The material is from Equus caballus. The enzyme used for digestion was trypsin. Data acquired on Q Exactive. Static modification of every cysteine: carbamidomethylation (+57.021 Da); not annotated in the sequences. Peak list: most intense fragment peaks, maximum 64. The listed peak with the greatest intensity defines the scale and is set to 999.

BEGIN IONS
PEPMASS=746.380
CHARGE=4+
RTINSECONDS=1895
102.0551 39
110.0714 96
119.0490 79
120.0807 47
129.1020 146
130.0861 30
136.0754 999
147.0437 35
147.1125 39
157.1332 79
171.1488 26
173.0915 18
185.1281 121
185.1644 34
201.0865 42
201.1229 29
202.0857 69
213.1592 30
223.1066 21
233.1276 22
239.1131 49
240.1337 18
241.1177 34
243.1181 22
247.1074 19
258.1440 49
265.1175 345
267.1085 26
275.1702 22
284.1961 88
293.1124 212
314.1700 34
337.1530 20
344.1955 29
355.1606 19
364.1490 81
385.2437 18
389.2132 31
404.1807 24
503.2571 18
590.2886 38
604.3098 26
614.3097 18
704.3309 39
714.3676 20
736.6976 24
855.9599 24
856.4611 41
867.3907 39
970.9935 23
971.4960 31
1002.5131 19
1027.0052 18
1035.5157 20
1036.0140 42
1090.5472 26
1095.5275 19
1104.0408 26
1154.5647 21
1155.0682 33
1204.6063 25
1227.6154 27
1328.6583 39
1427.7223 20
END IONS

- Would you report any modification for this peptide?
  No modifications to list.

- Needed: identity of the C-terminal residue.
  Lysine, symbol K.

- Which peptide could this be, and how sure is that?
  YEALVVTHESTIRFLQDIYNSNNQK
Reliability: secure, 99%
Competing matches: none close

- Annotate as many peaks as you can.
  imm. E at 102.0551, imm. H at 110.0714, imm. F at 120.0807, y1-H2O at 129.1020, y1-NH3 at 130.0861, imm. Y at 136.0754, y1 at 147.1125, int(AL-CO) at 157.1332, int(EA-CO) at 173.0915, int(AL) at 185.1281, int(LV-CO) at 185.1644, int(EA) at 201.0865, int(VT) at 201.1229, int(LV) at 213.1592, int(TH) at 239.1131, y2-NH3 at 258.1440, a2 at 265.1175, int(HE) at 267.1085, y2 at 275.1702, int(ALV) at 284.1961, b2 at 293.1124, int(EAL) at 314.1700, b3 at 364.1490, y3 at 389.2132, y4 at 503.2571, y5 at 590.2886, y6 at 704.3309, y7 at 867.3907, y16²⁺ at 970.9935, y16²⁺ iso1 at 971.4960, y17-NH3²⁺ at 1027.0052, y17²⁺ at 1035.5157, y17²⁺ iso1 at 1036.0140, y18²⁺ at 1104.0408, y19²⁺ at 1154.5647, y19²⁺ iso1 at 1155.0682

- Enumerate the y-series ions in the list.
  y1, y2, y3, y4, y5, y6, y7, y16, y17, y18 and y19.

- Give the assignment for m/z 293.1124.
  The m/z 293.1124 peak is b2, meaning the first 2 residues (YE), charge 1+.